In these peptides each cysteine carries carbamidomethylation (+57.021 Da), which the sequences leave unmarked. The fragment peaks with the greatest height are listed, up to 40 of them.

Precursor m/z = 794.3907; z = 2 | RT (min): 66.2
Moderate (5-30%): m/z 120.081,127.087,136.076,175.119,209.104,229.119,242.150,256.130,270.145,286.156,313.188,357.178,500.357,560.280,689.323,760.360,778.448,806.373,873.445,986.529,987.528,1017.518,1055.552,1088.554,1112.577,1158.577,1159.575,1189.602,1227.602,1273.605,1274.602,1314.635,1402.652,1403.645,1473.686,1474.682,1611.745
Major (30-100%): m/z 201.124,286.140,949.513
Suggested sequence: SSVSDYGNYDIIVR
Estimated confidence: almost certain
Precursor error: +5.8 ppm; Matched intensity: 27%; Bond coverage: 7 of 13; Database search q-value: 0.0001; Source protein: Sphingosine 1-phosphate receptor 1 (S1pr1, O08530); Taxon: Mus musculus; Order taken from the database: S1-V3, G7-N8, Y9-D10, I11-V13
Ions assigned: immonium Y (136.076), y1 (175.119), b3-H2O (256.130), y4 (500.357), y6 (778.448), y8 (949.513), y9 (1112.577), y10 (1227.602), y11 (1314.635)

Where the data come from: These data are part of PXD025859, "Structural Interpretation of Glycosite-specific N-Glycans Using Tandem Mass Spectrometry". The sample was digested using trypsin. Spectra were acquired by HCD fragmentation; the instrument was Orbitrap Fusion Lumos.